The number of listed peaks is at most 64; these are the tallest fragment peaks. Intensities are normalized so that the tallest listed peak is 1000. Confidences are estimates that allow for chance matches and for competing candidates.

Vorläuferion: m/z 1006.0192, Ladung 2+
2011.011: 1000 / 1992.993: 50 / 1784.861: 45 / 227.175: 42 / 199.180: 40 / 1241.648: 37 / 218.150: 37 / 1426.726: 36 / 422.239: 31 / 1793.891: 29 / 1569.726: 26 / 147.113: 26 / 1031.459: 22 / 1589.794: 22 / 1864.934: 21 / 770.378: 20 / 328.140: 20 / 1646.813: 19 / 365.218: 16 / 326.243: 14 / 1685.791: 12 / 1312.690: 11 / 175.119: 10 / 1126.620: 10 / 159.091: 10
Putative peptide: LIVWELTRDDANYGFAK (99%)
Modified residues: none | Molecular formula: C93H139N23O27 | Explained intensity: 30% | Cleavages seen: 10 of 16 | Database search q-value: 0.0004 | Protein: Small ribosomal subunit protein RACK1 (NEMVEDRAFT_v1g167953, A7S9A5) | Position in protein: 40-56 | Observed mass: 2010.024 Da
Fragment assignments:
- 147.113: y1
- 159.091: W immonium
- 199.180: a2
- 218.150: y2
- 227.175: b2
- 326.243: b3
- 365.218: y3
- 422.239: y4
- 770.378: y7
- 1126.620: b9
- 1241.648: b10
- 1312.690: b11
- 1426.726: b12
- 1589.794: b13
- 1646.813: b14
- 1685.791: y14
- 1784.861: y15
- 1793.891: b15
- 1864.934: b16

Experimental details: The biological source of the sample is Nematostella vectensis. Digest: trypsin. Spectra were acquired on Q Exactive. Multiply charged fragments may be listed at their singly charged m/z, since the data were charge-deconvoluted.